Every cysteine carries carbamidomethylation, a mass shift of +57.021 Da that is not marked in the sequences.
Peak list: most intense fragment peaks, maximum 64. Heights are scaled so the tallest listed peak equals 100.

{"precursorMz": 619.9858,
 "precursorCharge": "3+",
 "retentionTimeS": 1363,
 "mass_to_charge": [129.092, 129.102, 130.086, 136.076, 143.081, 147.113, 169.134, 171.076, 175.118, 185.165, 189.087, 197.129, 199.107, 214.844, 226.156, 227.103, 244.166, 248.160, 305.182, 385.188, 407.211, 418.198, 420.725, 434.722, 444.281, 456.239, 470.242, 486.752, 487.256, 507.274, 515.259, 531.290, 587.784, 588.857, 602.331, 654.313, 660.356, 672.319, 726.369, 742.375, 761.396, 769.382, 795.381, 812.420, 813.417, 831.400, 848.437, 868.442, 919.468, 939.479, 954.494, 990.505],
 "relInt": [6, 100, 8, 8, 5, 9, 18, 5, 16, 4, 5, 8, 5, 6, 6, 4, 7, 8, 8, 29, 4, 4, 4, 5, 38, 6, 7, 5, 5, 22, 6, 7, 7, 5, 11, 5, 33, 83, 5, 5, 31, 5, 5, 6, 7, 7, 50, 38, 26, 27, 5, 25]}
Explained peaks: 147.113 is y1 +K, 248.160 is y2 +T, 444.281 is y4 +PV, 660.356 is y6 +SE, 761.396 is y7 +T, 848.437 is y8 +S, 919.468 is y9 +A, 990.505 is y10 +A, 226.156 is b2 +KP, 456.239 is b4 +ET, 672.319 is b6 +SE, 769.382 is b7 +P, 385.188 is b7^2+, 868.442 is b8 +V, 434.722 is b8^2+, 939.479 is b9 +A, 470.242 is b9^2+, 129.102 is y1-18, 130.086 is y1-17, 831.400 is y8-17, 486.752 is y10-18^2+, 654.313 is b6-18, 143.081 is int AA, 169.134 is int PV-28, 171.076 is int TS-18, 189.087 is int TS, 197.129 is int PV, 199.107 is int PE-28, 227.103 is int PE, 487.256 is y10-18^2+ isotope
Candidate: KPETSEPVAASTSEPVTK (0.99)
Monoisotopic mass: 1856.9367 Da | Precursor mass error: -0.6 ppm | Intensity explained: 79% | Cleavages seen: 12 of 17 | Organism: Nasonia vitripennis | Observed mass: 1856.936 Da | Residues the ladder does not order: K1-P2, E3-T4, S5-E6, S13-E14, P15-V16

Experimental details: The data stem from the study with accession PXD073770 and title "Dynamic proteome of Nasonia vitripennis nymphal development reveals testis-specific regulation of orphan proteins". Origin (species): Nasonia vitripennis. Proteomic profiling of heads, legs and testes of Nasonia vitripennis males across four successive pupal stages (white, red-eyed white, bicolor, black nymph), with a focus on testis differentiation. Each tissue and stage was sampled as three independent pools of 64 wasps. The digestion used trypsin. Acquisition instrument: Q Exactive HF.